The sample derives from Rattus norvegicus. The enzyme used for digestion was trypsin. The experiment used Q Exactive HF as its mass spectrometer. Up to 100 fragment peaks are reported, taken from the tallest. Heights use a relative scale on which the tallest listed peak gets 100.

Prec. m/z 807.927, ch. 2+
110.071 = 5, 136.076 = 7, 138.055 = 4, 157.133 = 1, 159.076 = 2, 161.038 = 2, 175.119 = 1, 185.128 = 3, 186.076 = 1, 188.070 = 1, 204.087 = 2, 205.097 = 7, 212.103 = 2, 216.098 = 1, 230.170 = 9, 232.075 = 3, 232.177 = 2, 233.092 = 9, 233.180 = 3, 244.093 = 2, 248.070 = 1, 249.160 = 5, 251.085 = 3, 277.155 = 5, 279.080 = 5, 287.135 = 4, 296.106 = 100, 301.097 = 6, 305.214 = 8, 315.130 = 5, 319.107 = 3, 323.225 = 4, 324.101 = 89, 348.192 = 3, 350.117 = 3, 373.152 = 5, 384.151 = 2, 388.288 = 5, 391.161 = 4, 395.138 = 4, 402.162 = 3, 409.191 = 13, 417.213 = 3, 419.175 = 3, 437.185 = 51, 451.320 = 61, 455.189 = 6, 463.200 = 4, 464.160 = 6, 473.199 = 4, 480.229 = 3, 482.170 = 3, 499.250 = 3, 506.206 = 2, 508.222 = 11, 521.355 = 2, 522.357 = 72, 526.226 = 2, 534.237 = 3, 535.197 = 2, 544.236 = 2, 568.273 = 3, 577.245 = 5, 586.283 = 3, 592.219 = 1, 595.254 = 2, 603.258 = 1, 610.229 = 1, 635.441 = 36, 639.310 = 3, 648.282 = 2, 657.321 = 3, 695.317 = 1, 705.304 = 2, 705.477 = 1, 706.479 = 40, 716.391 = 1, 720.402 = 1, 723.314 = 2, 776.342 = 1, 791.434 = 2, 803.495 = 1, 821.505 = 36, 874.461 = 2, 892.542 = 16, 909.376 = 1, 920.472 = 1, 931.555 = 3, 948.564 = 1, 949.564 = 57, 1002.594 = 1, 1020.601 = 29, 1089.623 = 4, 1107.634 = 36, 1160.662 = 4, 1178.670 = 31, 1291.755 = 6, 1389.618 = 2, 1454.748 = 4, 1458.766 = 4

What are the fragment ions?
451.320: y(1)+ +K[TMTpro]; 522.357: y(2)+ +A; 635.441: y(3)+ +L; 706.479: y(4)+ +A; 821.505: y(5)+ +D; 892.542: y(6)+ +A; 949.564: y(7)+ +G; 1020.601: y(8)+ +A; 1107.634: y(9)+ +S; 1178.670: y(10)+ +A; 1291.755: y(11)+ +I; 324.101: b(2)+ +C[Carbamidomethyl]Y; 437.185: b(3)+ +I; 508.222: b(4)+ +A; 595.254: b(5)+ +S; 723.314: b(7)+ +AG; 909.376: b(9)+ +AD; 803.495: y(5)-H2O+; 931.555: y(7)-H2O+; 1002.594: y(8)-H2O+; 1089.623: y(9)-H2O+; 1160.662: y(10)-H2O+; 419.175: b(3)-H2O+; 577.245: b(5)-H2O+; 648.282: b(6)-H2O+; 705.304: b(7)-H2O+; 776.342: b(8)-H2O+; 296.106: a(2)+; 409.191: a(3)+; 480.229: a(4)+; 695.317: a(7)+; 157.133: int IA-CO; 159.076: int AS; 185.128: int IA; 216.098: int SAG; 244.093: int GAD; 249.160: int YI-CO; 277.155: int YI; 287.135: int ASAG; 315.130: int AGAD; 348.192: int YIA; 136.076: imm. Y; 305.214: tag ion

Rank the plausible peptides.
1. C[Carbamidomethyl]YIASAGADALAK[TMTpro]	very strong

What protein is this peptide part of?
Striatin (Strn, P70483), residues 765 to 777.

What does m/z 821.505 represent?
The ion observed at m/z 821.505 is y(5)+. It represents the last 5 residues (DALAK), charge 1+.